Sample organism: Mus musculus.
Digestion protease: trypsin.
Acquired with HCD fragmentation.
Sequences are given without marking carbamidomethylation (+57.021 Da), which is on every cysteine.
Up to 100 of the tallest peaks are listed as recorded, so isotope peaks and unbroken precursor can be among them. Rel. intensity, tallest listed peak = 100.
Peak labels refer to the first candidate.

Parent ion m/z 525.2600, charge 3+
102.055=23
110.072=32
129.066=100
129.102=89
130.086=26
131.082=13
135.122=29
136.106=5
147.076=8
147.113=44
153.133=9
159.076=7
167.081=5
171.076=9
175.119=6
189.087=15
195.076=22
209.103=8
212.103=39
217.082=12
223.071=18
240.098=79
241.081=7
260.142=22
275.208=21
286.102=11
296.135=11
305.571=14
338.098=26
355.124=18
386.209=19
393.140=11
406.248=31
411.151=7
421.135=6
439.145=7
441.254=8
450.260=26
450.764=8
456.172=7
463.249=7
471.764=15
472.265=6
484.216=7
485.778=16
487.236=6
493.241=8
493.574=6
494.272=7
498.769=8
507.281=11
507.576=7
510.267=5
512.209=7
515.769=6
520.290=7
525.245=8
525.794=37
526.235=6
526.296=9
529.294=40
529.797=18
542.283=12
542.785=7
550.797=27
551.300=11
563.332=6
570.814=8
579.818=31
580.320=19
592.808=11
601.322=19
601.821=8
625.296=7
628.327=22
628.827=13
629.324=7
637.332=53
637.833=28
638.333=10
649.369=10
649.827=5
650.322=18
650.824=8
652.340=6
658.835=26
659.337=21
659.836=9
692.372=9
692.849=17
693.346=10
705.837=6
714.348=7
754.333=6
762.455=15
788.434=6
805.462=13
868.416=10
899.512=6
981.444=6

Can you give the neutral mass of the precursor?
1572.758 Da [(m/z − 1.00728) × 3].

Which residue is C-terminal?
Lysine, written K.

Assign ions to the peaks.
147.113 → y1 +K
275.208 → y2 +K
406.248 → y3 +M
563.332 → y4 +R[+0.9840]
692.372 → y5 +E
805.462 → y6 +L
471.764 → y7^2+ +H
507.281 → y8^2+ +A
550.797 → y9^2+ +S
601.322 → y10^2+ +T
658.835 → y11^2+ +D
129.102 → y1-H2O
130.086 → y1-NH3
788.434 → y6-NH3
463.249 → y7-NH3^2+
498.769 → y8-NH3^2+
542.283 → y9-NH3^2+
592.808 → y10-NH3^2+
649.827 → y11-H2O^2+
650.322 → y11-NH3^2+
714.348 → y12-NH3^2+
240.098 → b2-H2O
241.081 → b2-NH3
355.124 → b3-H2O
456.172 → b4-H2O
102.055 → a1
296.135 → int SAH
110.072 → immonium H
472.265 → y7^2+ M+1
542.785 → y9-NH3^2+ M+1
551.300 → y9^2+ M+1
601.821 → y10^2+ M+1
650.824 → y11-NH3^2+ M+1
659.337 → y11^2+ M+1
659.836 → y11^2+ M+2

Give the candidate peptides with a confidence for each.
EQDTSAHLER[+0.9840]MKK - strong, 90%